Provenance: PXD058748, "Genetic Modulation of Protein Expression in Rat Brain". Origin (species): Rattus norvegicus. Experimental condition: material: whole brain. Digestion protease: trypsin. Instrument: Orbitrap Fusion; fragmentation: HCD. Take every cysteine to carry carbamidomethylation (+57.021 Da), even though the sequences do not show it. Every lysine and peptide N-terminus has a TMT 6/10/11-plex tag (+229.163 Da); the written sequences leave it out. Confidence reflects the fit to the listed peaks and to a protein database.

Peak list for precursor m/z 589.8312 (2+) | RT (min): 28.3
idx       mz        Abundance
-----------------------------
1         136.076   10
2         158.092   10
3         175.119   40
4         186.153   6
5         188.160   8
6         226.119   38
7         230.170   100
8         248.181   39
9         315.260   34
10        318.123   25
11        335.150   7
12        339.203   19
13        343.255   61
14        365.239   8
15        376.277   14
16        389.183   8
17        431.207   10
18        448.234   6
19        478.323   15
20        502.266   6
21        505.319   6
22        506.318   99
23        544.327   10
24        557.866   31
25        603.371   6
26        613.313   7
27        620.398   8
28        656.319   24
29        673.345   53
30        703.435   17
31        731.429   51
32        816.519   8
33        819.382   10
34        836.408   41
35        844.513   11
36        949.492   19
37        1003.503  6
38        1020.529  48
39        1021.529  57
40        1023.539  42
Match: LYPQICR
Match confidence: 0.99
Alternatives: none close
Mods: only the fixed ones | Theoretical neutral mass: 1177.6481 Da | Intensity explained: 70% | Protein match: EGF-like repeat and discoidin I-like domain-containing protein 3 (Edil3, A6I4M7) | Position in protein: 295-301 | Protein's organism: Rattus norvegicus | Neutral mass: 1177.648 Da | Order taken from the database: none
Ion assignments: 136.076 (imm Y), 158.092 (y1-17), 175.119 (y1), 226.119 (int. PQ), 230.170 (tag ion), 315.260 (a1), 318.123 (y2-17), 335.150 (y2), 339.203 (int. PQI), 343.255 (b1), 389.183 (int. YPQ), 431.207 (y3-17), 448.234 (y3), 478.323 (a2), 502.266 (int. YPQI), 506.318 (b2), 603.371 (b3), 656.319 (y5-17), 673.345 (y5), 703.435 (a4), 731.429 (b4), 816.519 (a5), 819.382 (y6-17), 836.408 (y6), 844.513 (b5)